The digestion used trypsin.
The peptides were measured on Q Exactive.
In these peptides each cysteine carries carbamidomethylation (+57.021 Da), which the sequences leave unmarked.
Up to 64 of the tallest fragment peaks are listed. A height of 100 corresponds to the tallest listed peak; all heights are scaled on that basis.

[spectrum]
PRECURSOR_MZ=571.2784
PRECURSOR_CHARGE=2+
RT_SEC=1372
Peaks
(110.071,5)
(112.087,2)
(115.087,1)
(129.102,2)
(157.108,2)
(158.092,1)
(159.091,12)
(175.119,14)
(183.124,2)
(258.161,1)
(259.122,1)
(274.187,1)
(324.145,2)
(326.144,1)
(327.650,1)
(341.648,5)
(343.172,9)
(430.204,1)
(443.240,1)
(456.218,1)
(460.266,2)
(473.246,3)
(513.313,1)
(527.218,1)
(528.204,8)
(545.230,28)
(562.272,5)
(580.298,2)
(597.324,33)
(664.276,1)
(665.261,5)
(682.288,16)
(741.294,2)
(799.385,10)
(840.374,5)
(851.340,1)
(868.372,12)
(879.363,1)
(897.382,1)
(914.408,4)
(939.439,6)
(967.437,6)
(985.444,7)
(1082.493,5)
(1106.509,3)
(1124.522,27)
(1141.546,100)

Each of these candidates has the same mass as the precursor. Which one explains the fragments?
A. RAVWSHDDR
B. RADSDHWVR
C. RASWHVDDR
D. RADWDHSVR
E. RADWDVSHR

B
Count of matched b and y ions: 4 for A, 14 for B, 4 for C, 8 for D and 6 for E.

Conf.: 0.99
Ions assigned: y1 175.119 | y2 274.187 | y3 460.266 | y4 597.324 | y6 799.385 | y7 914.408 | y8 985.444 | b3 343.172 | b4 430.204 | b5 545.230 | b6 682.288 | b6^2 341.648 | b7 868.372 | b8 967.437 | y1-18 157.108 | y1-17 158.092 | y3-17 443.240 | y4-17 580.298 | y7-17 897.382 | b3-17 326.144 | b5-18 527.218 | b5-17 528.204 | b6-18 664.276 | b6-17 665.261 | b7-17 851.340 | a7 840.374 | a8 939.439 | p-18^2 562.272 | p 1141.546 | internal-HW 324.145 | H immonium 110.071 | R-17 immonium 112.087 | W immonium 159.091